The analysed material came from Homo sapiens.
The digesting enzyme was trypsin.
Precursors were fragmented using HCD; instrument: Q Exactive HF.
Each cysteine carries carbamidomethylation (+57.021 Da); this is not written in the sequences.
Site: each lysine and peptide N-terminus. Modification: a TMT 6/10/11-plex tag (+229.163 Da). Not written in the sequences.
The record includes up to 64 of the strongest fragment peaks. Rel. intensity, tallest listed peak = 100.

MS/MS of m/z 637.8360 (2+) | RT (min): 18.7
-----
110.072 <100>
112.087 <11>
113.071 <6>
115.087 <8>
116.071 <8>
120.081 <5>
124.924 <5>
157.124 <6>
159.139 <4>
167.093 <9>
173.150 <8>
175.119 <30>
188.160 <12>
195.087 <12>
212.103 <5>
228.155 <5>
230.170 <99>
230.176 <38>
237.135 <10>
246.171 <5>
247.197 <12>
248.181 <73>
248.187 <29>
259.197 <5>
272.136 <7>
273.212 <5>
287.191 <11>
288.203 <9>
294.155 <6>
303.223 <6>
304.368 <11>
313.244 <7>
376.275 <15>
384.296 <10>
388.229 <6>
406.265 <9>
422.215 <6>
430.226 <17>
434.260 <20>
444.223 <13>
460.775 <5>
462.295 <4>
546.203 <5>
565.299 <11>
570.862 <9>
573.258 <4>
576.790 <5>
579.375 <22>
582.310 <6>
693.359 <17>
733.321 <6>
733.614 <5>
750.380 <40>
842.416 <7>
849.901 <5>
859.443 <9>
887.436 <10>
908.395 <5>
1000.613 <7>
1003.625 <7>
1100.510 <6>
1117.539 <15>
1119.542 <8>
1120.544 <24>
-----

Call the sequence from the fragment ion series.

The precursor ion (m/z 637.8360, charge 2+) has a neutral mass of 1273.657 Da.

y series | from C-terminus | start H2O + H+ (19.018):
y1 175.119: +156.101 = R
y3 388.229: +213.110 = a gap (could be G + R, or N + V, in either order)
y5 582.310: +194.081 = a gap (could be G + H, in either order)
Subtract the last y ion from the whole peptide (MH+): 692.35 = a gap of unknown composition

We read the b series from the N-terminus, starting from a proton (1.007):
b1 287.191: +286.184 = G with the terminal +229.16
b2 434.260: +147.069 = F
b3 565.299: +131.039 = M
b4 693.359: +128.060 = Q
b5 750.380: +57.021 = G
b6 887.436: +137.056 = H
Going from the last b ion to the whole peptide (MH+ minus water): 369.22 = a gap of unknown composition

Reading, N- to C-terminus: GFMQGH<gap 213.110>R (unresolved stretches are given as masses).

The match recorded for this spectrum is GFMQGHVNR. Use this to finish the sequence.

VN accounts for the 213.110 gap (calc. 213.111).
The whole peptide comes to 1273.655 Da, against 1273.657 measured.

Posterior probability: 0.98
Marked peaks:
110.072	imm H
112.087	imm R-NH3
120.081	imm F
175.119	y1
230.170	whole tag
259.197	a1
272.136	y2-NH3
287.191	b1
294.155	internal-GHV
388.229	y3
406.265	a2
422.215	internal-QGHV
434.260	b2
444.223	b6++
565.299	b3
582.310	y5
693.359	b4
750.380	b5
859.443	a6
887.436	b6